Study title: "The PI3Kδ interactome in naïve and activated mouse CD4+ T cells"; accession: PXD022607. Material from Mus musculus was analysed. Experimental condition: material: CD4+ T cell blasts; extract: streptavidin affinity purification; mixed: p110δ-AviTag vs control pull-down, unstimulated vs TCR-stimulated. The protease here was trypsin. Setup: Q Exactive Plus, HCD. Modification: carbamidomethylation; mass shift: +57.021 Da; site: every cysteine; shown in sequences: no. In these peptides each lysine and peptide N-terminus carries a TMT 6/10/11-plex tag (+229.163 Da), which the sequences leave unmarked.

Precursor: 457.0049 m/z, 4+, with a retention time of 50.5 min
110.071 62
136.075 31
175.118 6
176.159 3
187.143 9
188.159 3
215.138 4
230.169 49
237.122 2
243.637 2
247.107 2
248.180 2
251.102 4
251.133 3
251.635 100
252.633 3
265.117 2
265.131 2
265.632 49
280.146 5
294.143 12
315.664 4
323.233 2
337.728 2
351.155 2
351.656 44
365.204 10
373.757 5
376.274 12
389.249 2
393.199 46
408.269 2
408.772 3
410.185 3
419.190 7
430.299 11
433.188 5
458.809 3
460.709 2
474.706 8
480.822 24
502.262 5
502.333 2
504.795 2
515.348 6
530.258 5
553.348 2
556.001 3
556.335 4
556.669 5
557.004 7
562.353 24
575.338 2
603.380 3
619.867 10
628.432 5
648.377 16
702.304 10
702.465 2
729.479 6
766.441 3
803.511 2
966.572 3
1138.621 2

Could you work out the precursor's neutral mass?
With 1.00728 as the proton mass, (m/z − 1.00728) × 4 = 1823.990 Da.

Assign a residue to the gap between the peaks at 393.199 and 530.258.
The gap is 137.059, which matches histidine (H), residue mass 137.059.

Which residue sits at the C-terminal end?
Lysine, i.e. K.

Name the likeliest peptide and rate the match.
{"M(diox)HGDYTLTLRK": "high, 90%"}

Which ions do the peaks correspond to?
376.27: y1 +K
323.23: y3^2 +LR
373.76: y4^2 +T
430.30: y5^2 +L
480.82: y6^2 +T
562.35: y7^2 +Y
619.87: y8^2 +D
648.38: y9^2 +G
393.20: b1 +M(diox)
530.26: b2 +H
265.63: b2^2
294.14: b3^2 +G
702.30: b4 +D
351.66: b4^2
433.19: b5^2 +Y
515.35: y2-17
628.43: y3-17
729.48: y4-17
553.35: y7-18^2
474.71: b6-18^2
365.20: a1
502.26: a2
187.14: internal TL-28
215.14: internal TL
237.12: internal YT-28
247.11: internal YT-18
265.12: internal YT
110.07: immonium H
136.08: immonium Y
230.17: cleaved tag

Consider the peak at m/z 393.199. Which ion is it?
Peak at m/z 393.199, assigned b1: the first residue (M), charge 1+.

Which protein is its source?
Phosphatidylinositol 3-kinase regulatory subunit alpha (Pik3r1, P26450), residues 364 to 374.

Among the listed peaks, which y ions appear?
y1, y3, y4, y5, y6, y7, y8 and y9.